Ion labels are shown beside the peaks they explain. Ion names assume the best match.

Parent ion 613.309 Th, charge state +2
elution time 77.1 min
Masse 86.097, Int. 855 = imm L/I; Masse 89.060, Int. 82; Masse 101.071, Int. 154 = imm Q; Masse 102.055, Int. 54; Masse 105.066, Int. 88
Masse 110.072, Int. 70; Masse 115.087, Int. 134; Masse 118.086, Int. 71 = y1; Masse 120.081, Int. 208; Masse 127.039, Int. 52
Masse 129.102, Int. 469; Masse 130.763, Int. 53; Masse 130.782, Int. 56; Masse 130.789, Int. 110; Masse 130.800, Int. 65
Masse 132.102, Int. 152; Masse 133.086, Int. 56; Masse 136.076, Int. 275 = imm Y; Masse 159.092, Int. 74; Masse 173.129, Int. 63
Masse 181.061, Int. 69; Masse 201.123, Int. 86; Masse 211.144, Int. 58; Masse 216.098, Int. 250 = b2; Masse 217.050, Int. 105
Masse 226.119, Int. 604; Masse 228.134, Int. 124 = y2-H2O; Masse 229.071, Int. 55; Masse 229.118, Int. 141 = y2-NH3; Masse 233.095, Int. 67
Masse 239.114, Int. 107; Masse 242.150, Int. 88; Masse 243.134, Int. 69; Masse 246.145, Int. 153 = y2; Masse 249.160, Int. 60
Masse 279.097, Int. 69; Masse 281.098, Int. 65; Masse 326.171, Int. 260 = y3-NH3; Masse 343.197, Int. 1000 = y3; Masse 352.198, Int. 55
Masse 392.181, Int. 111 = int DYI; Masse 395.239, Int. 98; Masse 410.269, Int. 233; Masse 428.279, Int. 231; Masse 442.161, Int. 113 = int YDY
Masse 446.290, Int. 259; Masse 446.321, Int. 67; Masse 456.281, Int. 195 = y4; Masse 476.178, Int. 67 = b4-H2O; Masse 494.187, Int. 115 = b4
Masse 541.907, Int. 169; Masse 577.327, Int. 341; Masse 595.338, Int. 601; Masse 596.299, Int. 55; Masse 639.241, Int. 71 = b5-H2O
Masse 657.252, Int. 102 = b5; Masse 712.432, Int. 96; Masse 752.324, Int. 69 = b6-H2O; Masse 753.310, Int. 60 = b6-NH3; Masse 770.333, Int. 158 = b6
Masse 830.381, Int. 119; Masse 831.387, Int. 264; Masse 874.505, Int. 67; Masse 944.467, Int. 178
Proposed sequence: SQYDYILPQV 99%
Formula: C57H84N12O18
Bonds covered: 7 of 9
Residues the ladder does not order: S1-Q2, Y3-D4

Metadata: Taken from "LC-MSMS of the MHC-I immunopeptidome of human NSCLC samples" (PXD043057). In terms of species, the sample is from Homo sapiens. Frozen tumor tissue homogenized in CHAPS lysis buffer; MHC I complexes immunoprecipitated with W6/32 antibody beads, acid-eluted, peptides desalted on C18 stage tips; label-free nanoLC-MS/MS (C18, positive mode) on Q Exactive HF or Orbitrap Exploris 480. Recorded for this sample: material: lung tumor tissue; clinical group: non-small cell lung carcinoma; extract: MHC class I immunoprecipitation (W6/32), eluted peptides. These are peptides measured without any protease digest.